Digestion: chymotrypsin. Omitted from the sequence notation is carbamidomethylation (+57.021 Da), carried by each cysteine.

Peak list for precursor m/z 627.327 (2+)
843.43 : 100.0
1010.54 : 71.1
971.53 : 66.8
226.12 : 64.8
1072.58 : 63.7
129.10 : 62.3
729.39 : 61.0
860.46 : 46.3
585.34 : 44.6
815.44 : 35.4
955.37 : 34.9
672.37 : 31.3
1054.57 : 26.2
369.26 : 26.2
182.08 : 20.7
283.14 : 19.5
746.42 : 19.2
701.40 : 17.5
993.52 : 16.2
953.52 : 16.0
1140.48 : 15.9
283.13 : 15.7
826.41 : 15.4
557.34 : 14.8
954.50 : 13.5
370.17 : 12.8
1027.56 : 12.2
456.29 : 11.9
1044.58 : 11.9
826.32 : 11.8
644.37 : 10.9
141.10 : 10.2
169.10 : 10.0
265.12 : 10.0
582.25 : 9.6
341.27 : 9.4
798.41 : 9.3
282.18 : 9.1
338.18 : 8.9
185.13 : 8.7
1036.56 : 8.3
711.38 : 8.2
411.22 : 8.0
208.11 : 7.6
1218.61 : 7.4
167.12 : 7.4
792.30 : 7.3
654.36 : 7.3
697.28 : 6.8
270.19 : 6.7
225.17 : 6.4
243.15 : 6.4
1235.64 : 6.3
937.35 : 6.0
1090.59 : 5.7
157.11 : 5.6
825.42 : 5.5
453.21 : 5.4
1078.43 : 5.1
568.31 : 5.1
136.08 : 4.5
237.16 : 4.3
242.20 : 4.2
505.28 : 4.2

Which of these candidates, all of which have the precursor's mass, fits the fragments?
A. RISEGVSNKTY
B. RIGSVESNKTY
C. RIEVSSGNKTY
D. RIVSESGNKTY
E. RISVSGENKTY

Answer: D
Count the b and y ions that match: 9 for A, 8 for B, 10 for C, 12 for D and 9 for E.

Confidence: 99%
Fragment annotation: 136.08: imm Y, 182.08: y1+, 242.20: a2+, 243.15: int(NK), 265.12: y2-H2O+, 270.19: b2+, 283.13: y2+, 341.27: a3+, 369.26: b3+, 411.22: y3+, 456.29: b4+, 557.34: a5+, 568.31: b5-NH3+, 585.34: b5+, 644.37: a6+, 654.36: b6-H2O+, 672.37: b6+, 701.40: a7+, 711.38: b7-H2O+, 729.39: b7+, 815.44: a8+, 825.42: b8-H2O+, 826.41: b8-NH3+, 843.43: b8+, 953.52: b9-H2O+, 954.50: b9-NH3+, 971.53: b9+, 1044.58: a10+, 1054.57: b10-H2O+, 1072.58: b10+